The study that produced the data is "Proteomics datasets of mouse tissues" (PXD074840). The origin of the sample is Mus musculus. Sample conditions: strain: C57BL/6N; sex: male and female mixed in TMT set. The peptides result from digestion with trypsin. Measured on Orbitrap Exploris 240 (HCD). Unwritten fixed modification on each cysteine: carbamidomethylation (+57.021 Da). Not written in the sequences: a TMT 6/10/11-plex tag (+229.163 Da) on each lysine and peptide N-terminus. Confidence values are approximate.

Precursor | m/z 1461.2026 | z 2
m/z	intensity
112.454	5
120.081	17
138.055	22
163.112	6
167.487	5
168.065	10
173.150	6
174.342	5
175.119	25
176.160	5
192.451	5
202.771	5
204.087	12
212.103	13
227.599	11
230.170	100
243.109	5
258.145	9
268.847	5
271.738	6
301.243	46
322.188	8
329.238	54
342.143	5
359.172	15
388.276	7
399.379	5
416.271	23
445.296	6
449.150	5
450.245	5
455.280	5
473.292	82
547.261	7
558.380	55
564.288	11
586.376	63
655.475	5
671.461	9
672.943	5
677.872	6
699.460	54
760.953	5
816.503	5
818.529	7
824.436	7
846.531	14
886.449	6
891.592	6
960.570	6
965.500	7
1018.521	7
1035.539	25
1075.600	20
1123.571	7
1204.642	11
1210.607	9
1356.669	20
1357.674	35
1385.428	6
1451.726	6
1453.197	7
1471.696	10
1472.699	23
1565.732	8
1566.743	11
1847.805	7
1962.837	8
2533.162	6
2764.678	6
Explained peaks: y1 +R = 175.12, y2 +F = 322.19, y3 +Q = 450.25, y4 +N = 564.29, y6 +FI = 824.44, y8 +PN = 1035.54, y11 +FSS = 1356.67, y12 +D = 1471.70, b1 +V = 329.24, b2 +S = 416.27, b3 +G = 473.29, b4 +I = 586.38, b5 +L = 699.46, b6 +F = 846.53, b7 +N = 960.57, b8 +D = 1075.60, b9 +E = 1204.64, b12 +MDD = 1565.73, y4-NH3 = 547.26, b3-H2O = 455.28, a1 = 301.24, a2 = 388.28, a3 = 445.30, a4 = 558.38, a5 = 671.46, a6 = 818.53, int(PN) = 212.10, int(NQ) = 243.11, int(SGI) = 258.15, int(PNF) = 359.17, imm(F) = 120.08, tag ion = 230.17, b12 isotope = 1566.74
Call: VSGILFNDEMDDFSSPNFINQFR
Confidence in the match: secure, 99%
Other possibilities: nothing close
PTMs: only the fixed ones
Formula: C128[13C]4H194N31[15N]O41S
Error: +0.1 ppm
Explained intensity: 72%
Species: Mus musculus
Neutral mass: 2920.391 Da